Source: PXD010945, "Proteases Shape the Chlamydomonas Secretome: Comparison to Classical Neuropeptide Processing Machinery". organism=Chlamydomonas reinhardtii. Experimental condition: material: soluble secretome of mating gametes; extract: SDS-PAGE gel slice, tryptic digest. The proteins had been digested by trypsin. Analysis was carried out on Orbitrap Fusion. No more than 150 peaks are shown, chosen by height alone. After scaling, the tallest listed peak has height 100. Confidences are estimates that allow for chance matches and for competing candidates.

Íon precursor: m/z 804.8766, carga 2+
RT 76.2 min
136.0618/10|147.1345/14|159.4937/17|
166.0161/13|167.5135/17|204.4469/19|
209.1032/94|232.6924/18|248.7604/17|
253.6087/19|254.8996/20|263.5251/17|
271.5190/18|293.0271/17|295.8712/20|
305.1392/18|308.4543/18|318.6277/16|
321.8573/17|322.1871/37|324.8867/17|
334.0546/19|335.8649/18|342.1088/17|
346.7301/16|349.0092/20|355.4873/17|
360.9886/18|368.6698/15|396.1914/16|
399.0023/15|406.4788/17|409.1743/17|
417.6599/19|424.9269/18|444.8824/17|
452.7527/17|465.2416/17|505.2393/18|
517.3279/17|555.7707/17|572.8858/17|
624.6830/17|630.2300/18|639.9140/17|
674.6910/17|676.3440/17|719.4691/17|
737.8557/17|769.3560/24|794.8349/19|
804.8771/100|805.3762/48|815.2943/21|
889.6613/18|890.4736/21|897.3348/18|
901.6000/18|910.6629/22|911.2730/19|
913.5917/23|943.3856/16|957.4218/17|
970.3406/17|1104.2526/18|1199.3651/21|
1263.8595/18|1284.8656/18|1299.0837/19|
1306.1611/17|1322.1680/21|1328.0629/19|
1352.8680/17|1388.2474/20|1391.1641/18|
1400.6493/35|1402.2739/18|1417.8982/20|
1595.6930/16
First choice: AHLNYEDNFWATK, probability 90%
PTMs: none | Elemental formula: C74H101N19O22 | Precursor error: +1.1 ppm | Bond coverage: 3 of 12 | Protein match: Peptidase M3A/M3B catalytic domain-containing protein (CHLRE_01g023350v5, A0A2K3E673) | Protein positions: 59-71 | Species: Chlamydomonas reinhardtii | Measured neutral mass: 1607.739 Da | Order not shown by the fragments: N4-K13
Interpreted peaks: b2 at 209.1032, b3 at 322.1871, y12²⁺ at 769.3560, precursor²⁺ at 804.8771, precursor²⁺ 13C at 805.3762, y11 at 1400.6493